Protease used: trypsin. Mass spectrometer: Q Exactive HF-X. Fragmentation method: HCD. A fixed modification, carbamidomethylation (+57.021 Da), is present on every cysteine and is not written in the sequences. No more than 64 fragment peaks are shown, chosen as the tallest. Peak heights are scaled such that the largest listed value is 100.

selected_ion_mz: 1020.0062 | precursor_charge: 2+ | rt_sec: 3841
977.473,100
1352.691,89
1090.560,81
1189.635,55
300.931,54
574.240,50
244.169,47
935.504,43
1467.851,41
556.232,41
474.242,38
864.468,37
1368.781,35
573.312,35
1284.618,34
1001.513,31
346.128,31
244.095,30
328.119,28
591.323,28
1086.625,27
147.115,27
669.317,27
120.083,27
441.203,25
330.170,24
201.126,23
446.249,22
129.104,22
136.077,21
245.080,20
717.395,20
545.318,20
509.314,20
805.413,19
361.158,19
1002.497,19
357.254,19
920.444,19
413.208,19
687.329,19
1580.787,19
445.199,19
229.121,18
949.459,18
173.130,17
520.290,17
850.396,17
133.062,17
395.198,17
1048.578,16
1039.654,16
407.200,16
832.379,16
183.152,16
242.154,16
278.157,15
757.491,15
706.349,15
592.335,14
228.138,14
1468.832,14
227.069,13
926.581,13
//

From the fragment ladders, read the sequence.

At charge 2+, a precursor m/z of 1020.0062 gives a neutral mass of 2037.998 Da.

y ions in order from the C-terminus, measured from water plus a proton (19.018):
y1 147.115: +128.097 = K
y2 278.157: +131.042 = M
y3 407.200: +129.043 = E
y4 520.290: +113.090 = L/I
y5 591.323: +71.033 = A
y6 706.349: +115.026 = D
y7 805.413: +99.064 = V
y8 920.444: +115.031 = D
y9 977.473: +57.029 = G
y10 1090.560: +113.087 = L/I
y11 1189.635: +99.075 = V
y12 1352.691: +163.056 = Y
y14 1580.787: +228.096 = tentatively D + L/I, or E + V, or M + P, or N + N, order unknown
From the last y ion to the whole peptide (MH+): 458.22 = a gap, left open

b ladder from the N-terminus, baseline proton = 1.007:
b2 245.080: +244.073 = tentatively D + E, or M(+15.99) + P, order unknown
b3 346.128: +101.048 = T
b5 574.240: +228.112 = tentatively D + L/I, or E + V, or M + P, order unknown
b6 687.329: +113.089 = L/I
b7 850.396: +163.067 = Y
b8 949.459: +99.063 = V

Given the precursor mass, the b ion at 346.128 and the y ion at 1580.787 break bonds that are 113.10 apart: L/I
Given the precursor mass, the b ion at 574.240 and the y ion at 1580.787 break bonds that are 115.01 apart: D

These singly charged ions give only part of the sequence: [244.073 Da]TLDLYVLGDVDALEMK. Read L as L or I.

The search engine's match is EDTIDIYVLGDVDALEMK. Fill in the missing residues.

244.073: ED, 244.070 by calculation
Whole peptide: calculated 2037.982 Da, measured 2037.998.

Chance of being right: 90%
Ions assigned: 129.104 (y1-H2O+); 136.077 (immonium Y); 147.115 (y1+); 201.126 (internal-ID-CO); 227.069 (b2-H2O+); 229.121 (internal-ID); 245.080 (b2+); 278.157 (y2+); 328.119 (b3-H2O+); 330.170 (internal-DTI); 346.128 (b3+); 407.200 (y3+); 441.203 (b4-H2O+); 445.199 (internal-DTID); 520.290 (y4+); 556.232 (b5-H2O+); 573.312 (y5-H2O+); 574.240 (b5+); 591.323 (y5+); 669.317 (b6-H2O+); 687.329 (b6+); 706.349 (y6+); 805.413 (y7+); 832.379 (b7-H2O+); 850.396 (b7+); 920.444 (y8+); 949.459 (b8+); 977.473 (y9+); 1090.560 (y10+); 1189.635 (y11+); 1352.691 (y12+); 1580.787 (y14+)